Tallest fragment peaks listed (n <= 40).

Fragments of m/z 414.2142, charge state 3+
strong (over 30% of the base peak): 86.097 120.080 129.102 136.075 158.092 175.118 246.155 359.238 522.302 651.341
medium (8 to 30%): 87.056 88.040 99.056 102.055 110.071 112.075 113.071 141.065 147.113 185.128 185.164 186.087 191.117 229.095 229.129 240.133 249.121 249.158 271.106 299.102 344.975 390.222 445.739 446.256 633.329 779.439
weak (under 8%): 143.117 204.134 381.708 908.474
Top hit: NAFEKEYIAR
Probability correct: 99%
Lower-ranked matches: -
Mods: none; Share of listed intensity explained: 68%; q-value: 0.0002; Observed mass: 1239.621 Da; Residues the ladder does not order: N1-A2
Interpreted peaks:
  86.097 imm(L/I)
  87.056 a1
  102.055 imm(E)
  120.080 imm(F)
  136.075 imm(Y)
  158.092 a2
  175.118 y1
  185.128 internal-IA
  186.087 b2
  229.129 y2-NH3
  246.155 y2
  359.238 y3
  381.708 y6-NH3²⁺
  390.222 y6²⁺
  445.739 y7-H2O²⁺
  522.302 y4
  633.329 y5-H2O
  651.341 y5
  779.439 y6
  908.474 y7

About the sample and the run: The origin of the sample is Nitrospira moscoviensis. Experimental condition: run type: fraction series; strain: M-1; genome: NZ_CP011801.1; material: cells; medium: NOB mineral salts medium with nitrite; setting: membrane bioreactor, steady state; extract: soluble protein fraction, high pH reversed-phase fractionated; fraction: high pH fraction 3. Protease used: trypsin. Acquisition instrument: Q Exactive.